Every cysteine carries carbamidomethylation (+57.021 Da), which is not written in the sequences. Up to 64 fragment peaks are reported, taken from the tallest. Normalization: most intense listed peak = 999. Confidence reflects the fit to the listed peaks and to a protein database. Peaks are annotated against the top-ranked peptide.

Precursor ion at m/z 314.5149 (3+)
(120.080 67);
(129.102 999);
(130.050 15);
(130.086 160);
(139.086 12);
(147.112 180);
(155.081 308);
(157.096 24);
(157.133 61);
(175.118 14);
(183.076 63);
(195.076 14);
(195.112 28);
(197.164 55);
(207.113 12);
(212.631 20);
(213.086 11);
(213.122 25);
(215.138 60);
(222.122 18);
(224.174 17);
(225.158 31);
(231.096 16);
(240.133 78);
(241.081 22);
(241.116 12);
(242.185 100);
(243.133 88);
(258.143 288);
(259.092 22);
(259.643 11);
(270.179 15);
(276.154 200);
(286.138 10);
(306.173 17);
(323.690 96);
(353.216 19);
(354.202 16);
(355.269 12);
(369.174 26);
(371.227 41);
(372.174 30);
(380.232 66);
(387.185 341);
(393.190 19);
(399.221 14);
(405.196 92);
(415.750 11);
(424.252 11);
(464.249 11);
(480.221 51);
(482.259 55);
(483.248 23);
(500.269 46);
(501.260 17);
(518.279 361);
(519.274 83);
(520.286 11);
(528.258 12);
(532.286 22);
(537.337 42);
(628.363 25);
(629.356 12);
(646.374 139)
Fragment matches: 129.102 y1-H2O, 130.086 y1-NH3, 147.112 y1, 212.631 b4^2, 222.122 b2-H2O, 240.133 b2, 258.143 y2-H2O, 259.643 y4^2, 276.154 y2, 353.216 b3, 371.227 y3-H2O, 372.174 internal ELE, 415.750 y7^2, 424.252 b4, 500.269 y4-H2O, 518.279 y4
Leading candidate: [Gln->pyro-Glu]-QKLAELEK, more likely than not; or [Gln->pyro-Glu]-QKLALEEK, less likely
These differ by one swap of neighbours.
Neutral mass: 940.523 Da

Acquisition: Organism: Homo sapiens. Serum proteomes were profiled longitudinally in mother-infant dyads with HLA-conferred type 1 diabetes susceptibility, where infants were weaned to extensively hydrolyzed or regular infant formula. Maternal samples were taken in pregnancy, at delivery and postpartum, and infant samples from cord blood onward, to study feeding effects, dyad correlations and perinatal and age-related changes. Recorded for this sample: material: serum; clinical group: HLA-conferred type 1 diabetes risk; time: time of delivery. Digestion enzyme: trypsin. Tandem mass spectra were obtained on Q Exactive HF by means of HCD fragmentation.